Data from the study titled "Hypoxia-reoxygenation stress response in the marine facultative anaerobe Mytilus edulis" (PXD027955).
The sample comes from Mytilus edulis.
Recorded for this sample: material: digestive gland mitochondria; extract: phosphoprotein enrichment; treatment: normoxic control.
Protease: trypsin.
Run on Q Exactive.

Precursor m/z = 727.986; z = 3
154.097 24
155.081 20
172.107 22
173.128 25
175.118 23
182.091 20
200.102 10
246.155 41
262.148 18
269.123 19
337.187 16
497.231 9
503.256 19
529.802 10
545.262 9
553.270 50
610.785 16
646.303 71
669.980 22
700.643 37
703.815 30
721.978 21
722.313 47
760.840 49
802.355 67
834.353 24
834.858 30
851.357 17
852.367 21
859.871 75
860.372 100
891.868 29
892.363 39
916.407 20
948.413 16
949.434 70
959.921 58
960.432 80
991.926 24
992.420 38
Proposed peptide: QASLDM(+15.99)NDADRPYGEQEAR
Match confidence: 0.99
Modified residues: oxidation on M6
Elemental formula: C87H136N28O36S
Share of listed intensity explained: 84%
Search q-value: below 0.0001
Neutral mass: 2180.936 Da
Order not shown by the fragments: Q1-A2, P12-E15, Q16-E17
Fragment annotation:
172.107: a_2+
175.118: y_1+
182.091: b_2-H2O+
200.102: b_2+
246.155: y_2+
269.123: b_3-H2O+
497.231: b_5-H2O+
503.256: y_4+
553.270: y_9++
610.785: y_10++
646.303: y_11++
703.815: y_12++
721.978: precursor-H2O+++
722.313: precursor-NH3+++
760.840: y_13++
802.355: y_14-CH4SO++
834.353: y_14++
834.858: y_14++ M+1
859.871: y_15-CH4SO++
860.372: y_15-CH4SO++ M+1
891.868: y_15++
892.363: y_15++ M+1
916.407: y_16-CH4SO++
948.413: y_16++
949.434: y_8+
959.921: y_17-CH4SO++
960.432: y_17-CH4SO++ M+1
991.926: y_17++
992.420: y_17++ M+1